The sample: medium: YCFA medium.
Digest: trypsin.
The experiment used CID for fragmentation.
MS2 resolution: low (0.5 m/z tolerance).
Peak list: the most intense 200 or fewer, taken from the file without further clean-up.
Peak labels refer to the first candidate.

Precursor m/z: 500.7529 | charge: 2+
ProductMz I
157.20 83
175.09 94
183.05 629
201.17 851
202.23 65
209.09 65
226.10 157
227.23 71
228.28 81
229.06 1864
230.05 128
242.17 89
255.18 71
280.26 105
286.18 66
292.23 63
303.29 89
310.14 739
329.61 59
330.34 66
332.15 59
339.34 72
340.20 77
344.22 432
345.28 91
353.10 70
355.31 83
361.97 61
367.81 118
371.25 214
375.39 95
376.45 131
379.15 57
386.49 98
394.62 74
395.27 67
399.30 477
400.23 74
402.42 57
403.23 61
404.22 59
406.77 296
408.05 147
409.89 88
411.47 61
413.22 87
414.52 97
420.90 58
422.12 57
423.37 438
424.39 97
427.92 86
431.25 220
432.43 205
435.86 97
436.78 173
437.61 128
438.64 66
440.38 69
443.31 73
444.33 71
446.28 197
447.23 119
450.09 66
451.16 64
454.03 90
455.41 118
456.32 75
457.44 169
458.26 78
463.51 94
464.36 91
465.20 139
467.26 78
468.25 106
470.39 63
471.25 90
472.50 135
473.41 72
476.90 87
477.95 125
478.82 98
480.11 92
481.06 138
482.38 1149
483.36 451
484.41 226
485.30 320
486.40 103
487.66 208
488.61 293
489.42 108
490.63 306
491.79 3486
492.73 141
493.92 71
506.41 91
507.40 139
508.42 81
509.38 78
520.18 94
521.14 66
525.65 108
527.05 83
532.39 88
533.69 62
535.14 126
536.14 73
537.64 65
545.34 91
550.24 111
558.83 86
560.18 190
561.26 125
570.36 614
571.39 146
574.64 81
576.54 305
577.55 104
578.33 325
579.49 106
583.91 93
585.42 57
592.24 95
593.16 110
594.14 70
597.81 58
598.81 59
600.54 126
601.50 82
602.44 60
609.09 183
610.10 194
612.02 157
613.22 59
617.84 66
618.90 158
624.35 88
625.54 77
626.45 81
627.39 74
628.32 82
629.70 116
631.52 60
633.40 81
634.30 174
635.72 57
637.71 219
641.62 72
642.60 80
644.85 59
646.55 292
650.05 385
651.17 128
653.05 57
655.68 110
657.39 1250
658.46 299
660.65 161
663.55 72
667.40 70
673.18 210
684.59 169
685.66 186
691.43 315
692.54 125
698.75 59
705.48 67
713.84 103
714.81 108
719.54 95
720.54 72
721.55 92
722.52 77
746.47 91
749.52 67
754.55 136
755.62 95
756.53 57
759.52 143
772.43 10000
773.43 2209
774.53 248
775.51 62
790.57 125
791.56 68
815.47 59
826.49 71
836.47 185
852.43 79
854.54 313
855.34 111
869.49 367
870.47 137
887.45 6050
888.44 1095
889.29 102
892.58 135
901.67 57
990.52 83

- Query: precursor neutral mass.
  999.491 Da [(m/z − 1.00728) × 2].

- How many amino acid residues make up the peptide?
  A total of 8 residues.

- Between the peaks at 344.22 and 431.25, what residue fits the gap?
  It works out to 87.03, which fits serine (S) (residue mass 87.03).

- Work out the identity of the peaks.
  201.17 a2, 229.06 b2, 310.14 y2, 344.22 b3, 423.37 y3, 424.39 y3 iso1, 431.25 b4, 491.79 parent-H2O++, 570.36 y4, 571.39 y4 iso1, 578.33 b5, 579.49 b5 iso1, 657.39 y5, 658.46 y5 iso1, 691.43 b6, 692.54 b6 iso1, 772.43 y6, 773.43 y6 iso1, 854.54 b7, 855.34 b7 iso1, 869.49 y7-H2O, 870.47 y7-H2O iso1, 887.45 y7, 888.44 y7 iso1

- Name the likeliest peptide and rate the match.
  - IDDSFLYK (prob. 99%)